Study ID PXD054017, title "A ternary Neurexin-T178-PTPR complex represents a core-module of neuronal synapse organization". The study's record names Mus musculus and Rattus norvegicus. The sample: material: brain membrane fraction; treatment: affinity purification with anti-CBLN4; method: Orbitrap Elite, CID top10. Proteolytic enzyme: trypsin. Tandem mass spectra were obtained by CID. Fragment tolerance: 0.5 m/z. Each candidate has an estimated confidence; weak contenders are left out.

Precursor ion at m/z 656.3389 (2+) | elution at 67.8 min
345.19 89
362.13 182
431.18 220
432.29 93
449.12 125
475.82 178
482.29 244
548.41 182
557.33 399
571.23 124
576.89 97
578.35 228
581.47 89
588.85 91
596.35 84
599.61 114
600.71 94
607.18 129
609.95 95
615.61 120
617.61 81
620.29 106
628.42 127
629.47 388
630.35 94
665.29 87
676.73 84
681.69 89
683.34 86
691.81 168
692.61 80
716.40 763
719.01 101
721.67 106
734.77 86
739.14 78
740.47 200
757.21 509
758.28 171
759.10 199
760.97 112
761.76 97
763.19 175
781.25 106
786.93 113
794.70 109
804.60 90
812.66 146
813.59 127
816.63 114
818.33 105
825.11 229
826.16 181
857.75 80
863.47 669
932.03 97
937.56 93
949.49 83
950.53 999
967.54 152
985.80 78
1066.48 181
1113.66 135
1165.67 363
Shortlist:
1. (fo)-GIYSFSFHVVK	0.90
Precursor error: -2.0 ppm; Explained intensity: 51%; Bonds covered: 9 of 10; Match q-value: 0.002; Neutral mass: 1310.663 Da; Order not fixed by the main ion series: G1-I2
Assignments:
950.53 → y8
716.40 → y6
863.47 → y7
557.33 → y9(2+)
629.47 → y5
1165.67 → b10
482.29 → y4
578.35 → b5-18
431.18 → b4-18
362.13 → b3
1066.48 → b9
475.82 → y8(2+)
967.54 → b8
1113.66 → y9
449.12 → b4
630.35 → y5 13C
345.19 → y3
665.29 → b6-18
683.34 → b6
596.35 → b5
949.49 → b8-18